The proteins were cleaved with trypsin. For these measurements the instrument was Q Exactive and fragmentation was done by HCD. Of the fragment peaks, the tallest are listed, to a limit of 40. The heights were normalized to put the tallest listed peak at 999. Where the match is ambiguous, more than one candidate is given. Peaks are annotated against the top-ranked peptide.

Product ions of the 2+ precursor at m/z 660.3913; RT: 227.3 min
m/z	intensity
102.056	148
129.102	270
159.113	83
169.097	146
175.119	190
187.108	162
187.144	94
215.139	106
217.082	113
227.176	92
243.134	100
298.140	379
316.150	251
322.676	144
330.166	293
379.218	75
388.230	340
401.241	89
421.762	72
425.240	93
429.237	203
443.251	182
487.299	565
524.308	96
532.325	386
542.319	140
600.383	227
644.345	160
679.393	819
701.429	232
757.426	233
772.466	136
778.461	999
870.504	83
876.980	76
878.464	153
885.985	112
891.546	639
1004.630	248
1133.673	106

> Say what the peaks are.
{"175.119": "y1+", "532.325": "y4+", "679.393": "y5+", "778.461": "y6+", "891.546": "y7+", "1004.630": "y8+", "1133.673": "y9+", "187.108": "b2+", "316.150": "b3+", "429.237": "b4+", "542.319": "b5+", "169.097": "b2-H2O+", "298.140": "b3-H2O+", "524.308": "b5-H2O+", "159.113": "a2+", "401.241": "a4+", "215.139": "internal EL-CO", "217.082": "internal SE", "227.176": "internal LL", "243.134": "internal EL", "330.166": "internal SEL", "443.251": "internal SELL", "102.056": "E immonium"}

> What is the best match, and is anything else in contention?
* VSELLVFPLFR: 99%

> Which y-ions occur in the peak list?
y1, y4, y5, y6, y7, y8 and y9.

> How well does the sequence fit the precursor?
A theoretical m/z of 660.3897 puts the error at +2.4 ppm.

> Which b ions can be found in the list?
b2, b3, b4 and b5.

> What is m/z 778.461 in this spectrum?
The ion y6+ accounts for m/z 778.461: the last 6 residues (VFPLFR), charge 1+.